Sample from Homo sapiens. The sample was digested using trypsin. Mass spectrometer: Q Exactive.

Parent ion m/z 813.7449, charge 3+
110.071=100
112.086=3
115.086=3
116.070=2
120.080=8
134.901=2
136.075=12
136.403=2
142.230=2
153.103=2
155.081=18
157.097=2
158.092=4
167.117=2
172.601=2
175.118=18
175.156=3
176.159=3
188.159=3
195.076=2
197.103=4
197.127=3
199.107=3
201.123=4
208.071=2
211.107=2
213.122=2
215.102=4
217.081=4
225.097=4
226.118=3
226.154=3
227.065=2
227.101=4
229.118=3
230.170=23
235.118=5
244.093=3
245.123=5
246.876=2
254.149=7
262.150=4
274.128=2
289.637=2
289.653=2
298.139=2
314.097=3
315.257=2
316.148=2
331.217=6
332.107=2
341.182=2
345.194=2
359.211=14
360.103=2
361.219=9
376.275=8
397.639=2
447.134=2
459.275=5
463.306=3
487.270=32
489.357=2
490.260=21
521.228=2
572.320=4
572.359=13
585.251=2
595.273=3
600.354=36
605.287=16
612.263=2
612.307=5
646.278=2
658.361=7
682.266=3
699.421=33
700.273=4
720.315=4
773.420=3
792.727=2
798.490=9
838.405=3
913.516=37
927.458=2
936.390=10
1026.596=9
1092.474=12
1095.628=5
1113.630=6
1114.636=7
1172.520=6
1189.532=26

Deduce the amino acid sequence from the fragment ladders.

The 3+ precursor at m/z 813.7449 corresponds to a neutral mass of 2438.213 Da.

y-ion series, C-terminus onward, starting at 19.018 (water plus a proton):
y1 175.118: +156.100 = R
y2 262.150: +87.032 = S
y3 361.219: +99.069 = V
y4 490.260: +129.041 = a mass that would fit E
y5 605.287: +115.027 = D
y6 720.315: +115.028 = D
y8 936.390: +216.075 = a gap consistent with D + T, or E + S
y(n) 1092.474: +156.084 = a gap consistent with R, or G + V
y(n) 1189.532: +97.058 = P
Intact peptide (MH+) less the final y ion: 1249.69 = a gap of unknown composition

b ladder (N-terminus first), start = proton (1.007):
b1 359.211: +358.204 = E with the terminal +229.16
b2 487.270: +128.059 = Q
b3 600.354: +113.084 = L/I
b4 699.421: +99.067 = V
b5 798.490: +99.069 = V
b6 913.516: +115.026 = D
b7 1026.596: +113.080 = L/I
b8 1113.630: +87.034 = S

Between the cleavages of b 1113.630 and y 1189.532, by the precursor mass: 137.07 = H

What the steps support is (+229.16)-EQLVVDLSHP{156.084}{216.075}DD{129.041}VSR; they leave the rest open. Read L as L or I.

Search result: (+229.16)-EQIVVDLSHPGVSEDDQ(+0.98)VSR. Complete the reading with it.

The gap of 156.084 is GV, calculated 156.090.
The gap of 216.075 is SE, calculated 216.075.
The gap of 129.041 is Q(+0.98), calculated 129.043.
The peptide's calculated mass is 2438.213 Da.

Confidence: confident
Annotation:
m/z 110.071: imm. H
m/z 112.086: imm. R-NH3
m/z 155.081: internal-PG
m/z 157.097: internal-GV
m/z 158.092: y1-NH3
m/z 172.601: y3-NH3++
m/z 175.118: y1
m/z 197.103: internal-SH-CO
m/z 201.123: internal-LS
m/z 215.102: internal-VD
m/z 217.081: internal-SE
m/z 225.097: internal-SH
m/z 229.118: internal-DL
m/z 230.170: intact tag
m/z 235.118: internal-HP
m/z 245.123: y2-NH3
m/z 254.149: internal-PGV
m/z 262.150: y2
m/z 298.139: internal-DLS-H2O
m/z 314.097: internal-SED-H2O
m/z 316.148: internal-DLS
m/z 331.217: a1
m/z 332.107: internal-SED
m/z 341.182: internal-PGVS
m/z 359.211: b1
m/z 360.103: internal-EDD
m/z 361.219: y3
m/z 447.134: internal-SEDD
m/z 459.275: a2
m/z 487.270: b2
m/z 490.260: y4
m/z 572.359: a3
m/z 585.251: internal-PGVSED
m/z 595.273: y11++
m/z 600.354: b3
m/z 605.287: y5
m/z 699.421: b4
m/z 720.315: y6
m/z 798.490: b5
m/z 913.516: b6
m/z 936.390: y8
m/z 1026.596: b7
m/z 1092.474: y10
m/z 1095.628: b8-H2O
m/z 1113.630: b8
m/z 1114.636: b8 M+1
m/z 1189.532: y11